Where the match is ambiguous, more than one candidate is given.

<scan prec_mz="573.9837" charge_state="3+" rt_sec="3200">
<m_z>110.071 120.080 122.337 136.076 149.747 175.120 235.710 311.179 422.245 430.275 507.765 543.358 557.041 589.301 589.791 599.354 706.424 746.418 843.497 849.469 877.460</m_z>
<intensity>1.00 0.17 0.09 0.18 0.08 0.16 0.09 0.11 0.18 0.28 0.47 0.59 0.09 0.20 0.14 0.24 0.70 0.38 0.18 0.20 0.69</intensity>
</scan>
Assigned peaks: imm. H (110.07); y6 (706.42); b7 (877.46); y5 (543.36); b8 2+ (507.77); b6 (746.42); y4 (430.28); b5 (599.35); b9 2+ (589.30); a7 (849.47); imm. Y (136.08); y7 2+ (422.25); y7 (843.50); imm. F (120.08); y1 (175.12)
Likeliest peptide: RLTVEFMHYIIAAR [99%]
PTMs: none | Error: +0.1 ppm | Bond coverage: 7 of 13 | Neutral mass: 1718.929 Da | Residues whose order the peaks leave open: R1-E5, I11-A13

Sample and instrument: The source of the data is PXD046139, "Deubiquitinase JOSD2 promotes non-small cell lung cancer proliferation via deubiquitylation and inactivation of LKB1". Origin (species): Homo sapiens. The study asks how the deubiquitinase JOSD2 promotes non-small cell lung cancer growth, and it identifies LKB1 as a substrate whose kinase activity JOSD2 suppresses. Experimental condition: material: cell lysate affinity pull-down. Enzyme: trypsin. MS2 spectra: HCD, acquired on Q Exactive Plus.